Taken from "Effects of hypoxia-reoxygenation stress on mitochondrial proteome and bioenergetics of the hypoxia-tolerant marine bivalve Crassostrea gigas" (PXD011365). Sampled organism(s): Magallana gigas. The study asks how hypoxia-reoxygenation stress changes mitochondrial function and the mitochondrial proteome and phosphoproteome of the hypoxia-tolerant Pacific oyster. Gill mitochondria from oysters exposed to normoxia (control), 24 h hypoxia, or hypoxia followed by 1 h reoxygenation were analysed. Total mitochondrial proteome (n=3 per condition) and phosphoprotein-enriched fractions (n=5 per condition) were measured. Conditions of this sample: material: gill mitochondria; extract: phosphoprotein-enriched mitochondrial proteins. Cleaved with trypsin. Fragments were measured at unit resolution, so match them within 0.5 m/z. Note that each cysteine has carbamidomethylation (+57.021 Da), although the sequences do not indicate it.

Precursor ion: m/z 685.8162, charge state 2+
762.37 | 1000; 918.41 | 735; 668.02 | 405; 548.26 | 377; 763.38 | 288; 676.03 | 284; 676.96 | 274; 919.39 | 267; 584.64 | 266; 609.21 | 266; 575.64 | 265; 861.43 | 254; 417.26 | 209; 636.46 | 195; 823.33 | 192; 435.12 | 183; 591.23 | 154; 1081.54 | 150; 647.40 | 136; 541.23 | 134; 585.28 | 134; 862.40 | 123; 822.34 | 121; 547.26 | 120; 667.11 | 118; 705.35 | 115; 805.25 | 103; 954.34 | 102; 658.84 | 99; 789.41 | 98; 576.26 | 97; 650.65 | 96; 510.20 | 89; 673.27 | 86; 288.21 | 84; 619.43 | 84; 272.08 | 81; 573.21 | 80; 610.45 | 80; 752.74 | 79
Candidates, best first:
* DSSYGVDVMELR [high]
Mods: none
Intensity explained: 61%
Bond coverage: 8 of 11
Fragment matches:
y6: 762.37
y8: 918.41
y4: 548.26
y6+i: 763.38
y8+i: 919.39
b6: 609.21
y7: 861.43
y3: 417.26
b8: 823.33
b4-18: 435.12
b6-18: 591.23
y9: 1081.54
y5: 647.40
y9^2: 541.23
y7+i: 862.40
b8-18: 805.25
b9: 954.34
b5: 510.20
y2: 288.21
b3-18: 272.08